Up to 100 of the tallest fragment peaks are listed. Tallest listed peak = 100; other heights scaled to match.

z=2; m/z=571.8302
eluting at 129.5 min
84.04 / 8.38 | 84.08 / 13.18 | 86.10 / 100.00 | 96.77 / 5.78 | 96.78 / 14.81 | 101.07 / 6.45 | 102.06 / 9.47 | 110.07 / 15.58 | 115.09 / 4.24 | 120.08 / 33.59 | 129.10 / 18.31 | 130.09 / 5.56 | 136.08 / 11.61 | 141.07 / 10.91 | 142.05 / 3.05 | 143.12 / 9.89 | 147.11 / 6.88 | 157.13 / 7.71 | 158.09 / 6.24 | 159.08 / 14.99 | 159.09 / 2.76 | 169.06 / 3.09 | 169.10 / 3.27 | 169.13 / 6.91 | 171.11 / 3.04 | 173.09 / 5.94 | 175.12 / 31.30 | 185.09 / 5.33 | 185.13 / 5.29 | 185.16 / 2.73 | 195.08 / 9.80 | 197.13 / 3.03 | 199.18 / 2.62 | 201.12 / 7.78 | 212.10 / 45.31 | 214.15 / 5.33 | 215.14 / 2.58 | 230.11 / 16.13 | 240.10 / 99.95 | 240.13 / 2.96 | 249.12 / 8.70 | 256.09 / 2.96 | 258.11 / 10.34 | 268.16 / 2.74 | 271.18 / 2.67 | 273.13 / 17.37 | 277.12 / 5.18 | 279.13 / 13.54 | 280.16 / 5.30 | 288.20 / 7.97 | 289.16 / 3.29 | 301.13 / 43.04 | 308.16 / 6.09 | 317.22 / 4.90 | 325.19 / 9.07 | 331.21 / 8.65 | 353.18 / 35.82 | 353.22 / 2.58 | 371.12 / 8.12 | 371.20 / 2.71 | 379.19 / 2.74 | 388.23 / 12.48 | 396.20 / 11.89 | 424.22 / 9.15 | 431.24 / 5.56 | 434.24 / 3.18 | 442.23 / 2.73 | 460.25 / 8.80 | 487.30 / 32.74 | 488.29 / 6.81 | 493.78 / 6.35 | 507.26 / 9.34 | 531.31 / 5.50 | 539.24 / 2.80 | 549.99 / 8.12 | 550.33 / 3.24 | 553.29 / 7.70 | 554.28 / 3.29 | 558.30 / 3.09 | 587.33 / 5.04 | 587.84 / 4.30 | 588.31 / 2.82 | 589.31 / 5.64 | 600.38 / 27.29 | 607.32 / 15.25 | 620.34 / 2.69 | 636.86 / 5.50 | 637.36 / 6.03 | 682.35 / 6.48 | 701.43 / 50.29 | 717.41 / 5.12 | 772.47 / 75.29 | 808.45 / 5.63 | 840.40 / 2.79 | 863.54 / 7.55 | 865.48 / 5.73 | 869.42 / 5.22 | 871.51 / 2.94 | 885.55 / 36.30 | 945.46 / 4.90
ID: E[+57.0215]ALATLVVNR, probability 55%; or [+57.0215]-EALATLVVNR, probability 5%
Too few site-determining ions to place the modification firmly.
Neutral mass: 1141.646 Da
Annotated peaks, taking the likeliest candidate: immonium L/I at 86.10, internal-AL-CO at 157.13, y1-NH3 at 158.09, a1 at 159.08, internal-AT at 173.09, y1 at 175.12, internal-AL at 185.13, internal-TL-H2O at 197.13, internal-TL at 215.14, a2 at 230.11, b2-H2O at 240.10, b2 at 258.11, y2 at 289.16, b3-H2O at 353.18, y3 at 388.23, b4-H2O at 424.22, b4 at 442.23, y4 at 487.30, y5 at 600.38, y6 at 701.43, y7 at 772.47, y8 at 885.55

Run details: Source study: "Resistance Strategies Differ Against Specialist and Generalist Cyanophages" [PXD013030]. Digestion of the proteins employed trypsin. Fragmentation was carried out by HCD, with Q Exactive as the instrument.